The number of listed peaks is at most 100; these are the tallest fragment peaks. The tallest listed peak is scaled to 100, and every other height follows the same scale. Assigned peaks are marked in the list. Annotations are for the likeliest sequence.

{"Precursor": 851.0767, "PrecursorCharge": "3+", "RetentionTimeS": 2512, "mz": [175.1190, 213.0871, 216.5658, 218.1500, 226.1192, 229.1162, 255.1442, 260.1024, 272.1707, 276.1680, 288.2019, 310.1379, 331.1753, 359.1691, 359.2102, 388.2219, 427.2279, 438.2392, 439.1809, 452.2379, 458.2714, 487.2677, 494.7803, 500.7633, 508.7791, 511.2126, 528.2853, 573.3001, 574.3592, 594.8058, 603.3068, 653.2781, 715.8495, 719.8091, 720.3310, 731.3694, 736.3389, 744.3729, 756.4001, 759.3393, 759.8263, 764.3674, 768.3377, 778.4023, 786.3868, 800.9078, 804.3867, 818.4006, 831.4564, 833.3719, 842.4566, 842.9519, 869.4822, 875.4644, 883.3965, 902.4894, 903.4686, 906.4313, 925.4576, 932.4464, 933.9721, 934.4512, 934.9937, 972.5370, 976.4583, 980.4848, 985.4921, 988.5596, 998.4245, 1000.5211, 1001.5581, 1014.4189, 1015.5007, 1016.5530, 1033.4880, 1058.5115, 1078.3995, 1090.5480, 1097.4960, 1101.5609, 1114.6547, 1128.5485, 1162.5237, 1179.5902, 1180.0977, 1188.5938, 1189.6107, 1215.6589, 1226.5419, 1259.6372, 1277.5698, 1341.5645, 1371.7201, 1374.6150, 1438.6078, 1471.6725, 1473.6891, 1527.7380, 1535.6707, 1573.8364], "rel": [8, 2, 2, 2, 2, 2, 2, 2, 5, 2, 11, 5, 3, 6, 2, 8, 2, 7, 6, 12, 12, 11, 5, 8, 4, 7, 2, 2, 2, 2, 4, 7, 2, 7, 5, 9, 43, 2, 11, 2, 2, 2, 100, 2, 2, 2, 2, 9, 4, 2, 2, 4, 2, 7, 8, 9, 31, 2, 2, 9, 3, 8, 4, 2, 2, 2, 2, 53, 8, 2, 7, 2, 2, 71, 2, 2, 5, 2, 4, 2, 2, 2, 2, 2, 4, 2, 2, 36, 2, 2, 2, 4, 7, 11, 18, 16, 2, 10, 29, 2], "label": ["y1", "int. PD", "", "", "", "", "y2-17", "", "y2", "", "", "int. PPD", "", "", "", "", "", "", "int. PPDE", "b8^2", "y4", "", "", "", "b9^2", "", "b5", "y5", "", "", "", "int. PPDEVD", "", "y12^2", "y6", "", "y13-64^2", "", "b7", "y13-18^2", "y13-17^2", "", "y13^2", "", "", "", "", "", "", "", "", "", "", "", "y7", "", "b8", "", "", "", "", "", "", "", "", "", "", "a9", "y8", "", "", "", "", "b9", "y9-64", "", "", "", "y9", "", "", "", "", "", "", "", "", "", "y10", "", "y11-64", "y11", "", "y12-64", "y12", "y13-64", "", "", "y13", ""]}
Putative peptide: RKGGEVEFIPPDEVDYM(+15.99)DVSPR
Conf.: high, 99%
Chemical formula: C111H171N29O38S
Calculated mass: 2550.2061 Da
Explained intensity: 63%
Bond coverage: 15 of 21
Protein: DNA-directed RNA polymerase subunit beta (rpoB, Q0RRT0)
Location: 529-550
Species: Frankia alni
Probably co-isolated: LDSSGGAIVASAAITPGSK/2 at m/z 851.46, with b2 229.1162, y4 388.2219, y9 831.4564, y10 902.4894, y11 1001.5581

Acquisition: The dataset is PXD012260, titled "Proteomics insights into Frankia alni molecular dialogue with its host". The sample was taken from Frankia alni ACN14a. Experimental condition: strain: ACN14a. Cleavage enzyme: trypsin. What were the spectra measured on? Q Exactive.